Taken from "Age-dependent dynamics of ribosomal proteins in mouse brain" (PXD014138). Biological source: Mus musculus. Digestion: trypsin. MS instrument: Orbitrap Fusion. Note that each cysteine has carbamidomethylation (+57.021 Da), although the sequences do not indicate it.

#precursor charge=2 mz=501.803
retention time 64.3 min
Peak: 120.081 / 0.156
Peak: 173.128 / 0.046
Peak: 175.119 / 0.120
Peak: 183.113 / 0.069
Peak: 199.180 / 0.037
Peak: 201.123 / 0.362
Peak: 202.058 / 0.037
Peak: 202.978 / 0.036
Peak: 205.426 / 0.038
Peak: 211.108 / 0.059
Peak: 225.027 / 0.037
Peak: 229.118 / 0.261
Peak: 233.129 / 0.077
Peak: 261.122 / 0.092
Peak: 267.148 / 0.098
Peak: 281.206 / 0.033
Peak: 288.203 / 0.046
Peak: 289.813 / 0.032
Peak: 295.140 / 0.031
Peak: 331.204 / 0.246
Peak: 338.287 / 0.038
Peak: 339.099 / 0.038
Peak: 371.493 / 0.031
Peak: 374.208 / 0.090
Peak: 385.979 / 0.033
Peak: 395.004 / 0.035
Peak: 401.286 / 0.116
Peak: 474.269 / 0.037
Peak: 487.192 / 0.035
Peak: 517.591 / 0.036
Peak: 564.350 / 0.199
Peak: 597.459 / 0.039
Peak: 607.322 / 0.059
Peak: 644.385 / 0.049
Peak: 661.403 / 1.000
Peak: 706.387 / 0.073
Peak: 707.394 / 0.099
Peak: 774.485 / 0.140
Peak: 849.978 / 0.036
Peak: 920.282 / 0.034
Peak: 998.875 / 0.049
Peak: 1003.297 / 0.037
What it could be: {"EVIPYLIR": "secure"}
Modifications: none
Elemental formula: C48H79N11O12
Matched intensity: 67%
Cleavages seen: 6 of 7
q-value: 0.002
Source protein: Hydroxyproline dehydrogenase (Prodh2, Q8VCZ9)
Organism: Mus musculus
Neutral mass: 1001.591 Da
Peptide ends: one end was not made by the enzyme
Order not shown by the fragments: E1-V2
Ion assignments:
175.119 → y1
201.123 → a2
211.108 → b2-18
229.118 → b2
233.129 → internal-PY-28
261.122 → internal-PY
288.203 → y2
331.204 → y5^2+
374.208 → internal-IPY
401.286 → y3
564.350 → y4
661.403 → y5
774.485 → y6